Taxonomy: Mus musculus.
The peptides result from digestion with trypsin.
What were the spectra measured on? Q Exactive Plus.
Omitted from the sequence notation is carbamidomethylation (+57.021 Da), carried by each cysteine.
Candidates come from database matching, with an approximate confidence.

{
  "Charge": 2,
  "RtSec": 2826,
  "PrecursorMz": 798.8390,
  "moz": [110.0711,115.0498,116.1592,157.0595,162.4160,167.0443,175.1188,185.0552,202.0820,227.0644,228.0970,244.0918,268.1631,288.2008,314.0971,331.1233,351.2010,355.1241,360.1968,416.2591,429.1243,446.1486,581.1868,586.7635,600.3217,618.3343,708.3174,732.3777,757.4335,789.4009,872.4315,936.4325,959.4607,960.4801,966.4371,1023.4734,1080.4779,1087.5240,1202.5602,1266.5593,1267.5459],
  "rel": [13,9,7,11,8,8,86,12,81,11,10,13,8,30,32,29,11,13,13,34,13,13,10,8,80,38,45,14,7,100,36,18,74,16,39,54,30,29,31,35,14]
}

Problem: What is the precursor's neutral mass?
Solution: Take the m/z, subtract 1.00728, multiply what remains by 2, and you get 1595.663 Da.

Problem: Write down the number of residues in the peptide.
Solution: Its length is 13 residues.

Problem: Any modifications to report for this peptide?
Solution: Yes, record oxidation on M7 and oxidation on W10.

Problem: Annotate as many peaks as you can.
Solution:
* 175.1188 = y1 +R
* 288.2008 = y2 +I
* 416.2591 = y3 +Q
* 618.3343 = y4 +W(ox)
* 732.3777 = y5 +N
* 789.4009 = y6 +G
* 936.4325 = y7 +M(ox)
* 1023.4734 = y8 +S
* 1266.5593 = y10 +DQ
* 202.0820 = b2 +SN
* 331.1233 = b3 +E
* 446.1486 = b4 +D
* 600.3217 = y4-H2O
* 872.4315 = y7-CH4SO
* 1087.5240 = y9-CH4SO
* 1202.5602 = y10-CH4SO
* 185.0552 = b2-NH3
* 314.0971 = b3-NH3
* 429.1243 = b4-NH3
* 244.0918 = internal-NE

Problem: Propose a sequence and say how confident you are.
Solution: SNEDQSM(ox)GNW(ox)QIR
ID confidence: probable

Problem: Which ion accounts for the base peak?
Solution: m/z 789.4009 represents y6, namely the last 6 residues (GNWQIR), charge 1+.